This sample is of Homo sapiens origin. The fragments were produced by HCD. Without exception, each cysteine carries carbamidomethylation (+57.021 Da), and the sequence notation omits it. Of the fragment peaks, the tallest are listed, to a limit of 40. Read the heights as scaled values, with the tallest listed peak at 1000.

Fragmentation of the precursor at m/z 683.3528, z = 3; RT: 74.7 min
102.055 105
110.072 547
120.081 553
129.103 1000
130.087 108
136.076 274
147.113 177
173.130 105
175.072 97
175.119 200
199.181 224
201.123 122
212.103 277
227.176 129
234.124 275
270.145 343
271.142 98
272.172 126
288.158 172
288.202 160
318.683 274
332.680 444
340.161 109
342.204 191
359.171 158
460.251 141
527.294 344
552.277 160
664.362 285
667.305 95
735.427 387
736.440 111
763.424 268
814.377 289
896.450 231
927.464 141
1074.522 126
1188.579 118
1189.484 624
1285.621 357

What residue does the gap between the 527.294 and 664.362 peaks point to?
The distance between the peaks is 137.068, which fits the residue mass of histidine (H), 137.059.

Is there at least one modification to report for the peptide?
No, nothing to report.

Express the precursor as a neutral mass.
That works out to 2047.037 Da: (m/z − 1.00728) × 3.

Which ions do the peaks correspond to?
b2-NH3^2 (120.081); immonium H (110.072); b6^2 (332.680); a7 (735.427); y10 (1285.621); b5 (527.294); y6 (814.377); b6 (664.362); b7 (763.424); y4 (552.277); internal-PNF (359.171); y7 (927.464); y8 (1074.522); y9 (1188.579); y1-H2O (102.055); y5 (667.305)

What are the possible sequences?
* RVAEAHVPNFIFDEFRT (confidence 99%)